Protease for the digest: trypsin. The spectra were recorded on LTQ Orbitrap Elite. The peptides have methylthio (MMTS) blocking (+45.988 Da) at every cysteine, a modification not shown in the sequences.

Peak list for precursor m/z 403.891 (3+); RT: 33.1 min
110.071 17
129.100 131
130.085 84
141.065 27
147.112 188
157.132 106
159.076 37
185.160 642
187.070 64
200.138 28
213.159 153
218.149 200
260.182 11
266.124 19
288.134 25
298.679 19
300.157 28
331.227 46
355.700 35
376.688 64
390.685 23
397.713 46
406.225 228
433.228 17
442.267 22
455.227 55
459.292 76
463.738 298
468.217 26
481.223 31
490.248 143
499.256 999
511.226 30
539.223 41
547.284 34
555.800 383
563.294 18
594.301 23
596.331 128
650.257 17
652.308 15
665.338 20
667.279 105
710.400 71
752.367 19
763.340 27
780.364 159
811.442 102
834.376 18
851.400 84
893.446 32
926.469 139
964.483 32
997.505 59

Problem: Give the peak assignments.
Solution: 147.11 [y1], 218.15 [y2], 459.29 [y4], 298.68 [y5^2], 710.40 [y6], 355.70 [y6^2], 811.44 [y7], 406.23 [y7^2], 926.47 [y8], 463.74 [y8^2], 997.51 [y9], 499.26 [y9^2], 555.80 [y10^2], 213.16 [b2], 129.10 [y1-H2O], 130.09 [y1-NH3], 200.14 [y2-H2O], 442.27 [y4-NH3], 397.71 [y7-NH3^2], 455.23 [y8-NH3^2], 490.25 [y9-H2O^2], 547.28 [y10-NH3^2], 159.08 [int. AD-CO], 187.07 [int. AD], 266.12 [int. HQ], 300.16 [int. LAD], 110.07 [imm(H)]

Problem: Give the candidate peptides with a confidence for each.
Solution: VLADTNHQIAK (99%)

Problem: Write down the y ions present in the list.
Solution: y1, y2, y4, y5, y6, y7, y8, y9 and y10.